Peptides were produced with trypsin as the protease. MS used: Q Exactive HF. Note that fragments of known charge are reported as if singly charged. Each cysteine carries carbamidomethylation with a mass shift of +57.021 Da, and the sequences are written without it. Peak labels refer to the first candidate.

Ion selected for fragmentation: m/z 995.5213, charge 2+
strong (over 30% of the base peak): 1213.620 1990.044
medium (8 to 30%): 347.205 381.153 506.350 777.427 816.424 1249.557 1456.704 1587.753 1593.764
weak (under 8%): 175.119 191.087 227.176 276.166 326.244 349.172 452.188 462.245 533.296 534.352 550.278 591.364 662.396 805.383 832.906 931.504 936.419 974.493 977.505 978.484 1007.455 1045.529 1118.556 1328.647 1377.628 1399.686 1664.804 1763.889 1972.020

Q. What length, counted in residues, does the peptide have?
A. 21 residues.

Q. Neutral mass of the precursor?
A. In daltons, 1989.028, from (m/z − 1.00728) × 2.

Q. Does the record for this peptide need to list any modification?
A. No, none.

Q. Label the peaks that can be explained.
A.
175.119: y1
227.176: b2
326.244: b3
347.205: y3
381.153: HGAD internal
550.278: y12-NH3++
591.364: b6
662.396: b7
777.427: b8
816.424: y8
832.906: y18++
974.493: y10
1045.529: y11
1213.620: y13
1328.647: y14
1399.686: y15
1456.704: y16
1593.764: y17
1664.804: y18
1990.044: prec

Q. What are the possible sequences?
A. LLVAHGADPAAGTPSAVDTAR
Estimated confidence: 0.99

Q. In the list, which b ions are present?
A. b2, b3, b6, b7 and b8.

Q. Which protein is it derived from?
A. Ankyrin repeats (3 copies) (SRIMR7_16680, A0ABY3Z0K8), residues 109 to 129.

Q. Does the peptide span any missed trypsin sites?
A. Missed sites: 0.

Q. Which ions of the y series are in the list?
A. y1, y3, y8, y10, y11, y13, y14, y15, y16, y17 and y18.